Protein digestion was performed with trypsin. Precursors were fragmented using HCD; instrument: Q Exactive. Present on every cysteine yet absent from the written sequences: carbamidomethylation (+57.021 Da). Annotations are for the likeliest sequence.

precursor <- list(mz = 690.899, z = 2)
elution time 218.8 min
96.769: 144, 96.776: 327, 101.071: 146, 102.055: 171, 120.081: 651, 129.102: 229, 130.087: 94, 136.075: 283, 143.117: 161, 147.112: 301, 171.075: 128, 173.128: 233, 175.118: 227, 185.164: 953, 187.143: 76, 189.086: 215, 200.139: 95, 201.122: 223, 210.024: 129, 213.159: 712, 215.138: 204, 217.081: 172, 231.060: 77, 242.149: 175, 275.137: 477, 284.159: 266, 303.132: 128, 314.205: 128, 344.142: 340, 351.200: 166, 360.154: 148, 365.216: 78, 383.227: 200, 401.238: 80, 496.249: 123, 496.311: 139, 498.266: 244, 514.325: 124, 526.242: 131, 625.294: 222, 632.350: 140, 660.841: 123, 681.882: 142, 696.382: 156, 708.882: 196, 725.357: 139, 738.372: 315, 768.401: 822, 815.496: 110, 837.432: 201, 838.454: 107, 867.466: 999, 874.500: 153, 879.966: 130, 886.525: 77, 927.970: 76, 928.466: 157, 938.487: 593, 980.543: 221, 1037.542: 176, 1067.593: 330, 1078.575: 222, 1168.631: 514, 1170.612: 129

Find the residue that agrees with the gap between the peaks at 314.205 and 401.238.
Gap of 87.033 observed, consistent with residue mass 87.032 for serine (S).

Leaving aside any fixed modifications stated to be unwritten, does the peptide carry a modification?
No reportable modification.

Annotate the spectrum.
| m/z | ion |
|---|---|
| 120.081 | immonium F |
| 129.102 | y1-H2O |
| 130.087 | y1-NH3 |
| 147.112 | y1 |
| 171.075 | internal-TS-H2O |
| 173.128 | internal-SL-CO |
| 185.164 | a2 |
| 187.143 | internal-LT-CO |
| 189.086 | internal-TS |
| 201.122 | internal-SL |
| 213.159 | b2 |
| 215.138 | internal-LT |
| 314.205 | b3 |
| 351.200 | y3 |
| 383.227 | b4-H2O |
| 401.238 | b4 |
| 496.311 | b5-H2O |
| 498.266 | y4 |
| 514.325 | b5 |
| 632.350 | y12-H2O++ |
| 681.882 | precursor-H2O++ |
| 768.401 | y7 |
| 867.466 | y8 |
| 980.543 | y9 |
| 1067.593 | y10 |
| 1168.631 | y11 |

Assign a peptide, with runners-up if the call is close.
VLTSLVGNVFGFK [high]

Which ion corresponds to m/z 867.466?
The ion at m/z 867.466 is y8, corresponding to the last 8 residues (VGNVFGFK), charge 1+.

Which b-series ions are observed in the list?
b2, b3, b4 and b5.